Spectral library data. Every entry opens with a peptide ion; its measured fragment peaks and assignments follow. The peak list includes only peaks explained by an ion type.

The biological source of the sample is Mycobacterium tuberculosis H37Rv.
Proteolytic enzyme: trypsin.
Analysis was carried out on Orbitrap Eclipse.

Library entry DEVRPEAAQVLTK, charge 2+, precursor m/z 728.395
(129.102,19%) = y1-H2O, (130.086,15%) = y1-NH3, (147.112,20%) = y1, (200.101,4%) = int(AQ), (215.138,4%) = int(LT), (230.150,12%) = y2-H2O, (245.076,10%) = b2, (248.160,53%) = y2, (361.244,21%) = y3, (399.193,4%) = b7^2,
(434.711,26%) = b8^2, (460.312,14%) = y4, (498.741,28%) = b9^2, (500.243,14%) = b4, (548.278,11%) = b10^2, (606.358,23%) = y11^2, (655.340,6%) = b12^2, (670.881,14%) = y12^2, (719.383,22%) = precursor-H2O^2, (726.343,9%) = b6,
(797.378,16%) = b7, (868.412,36%) = b8, (956.538,13%) = y9, (979.456,4%) = b9-NH3, (996.472,100%) = b9, (1067.544,40%) = a10, (1095.543,75%) = b10, (1180.630,30%) = a11, (1208.625,45%) = b11, (1281.686,9%) = a12,
(1309.668,15%) = b12
Certainty: near certain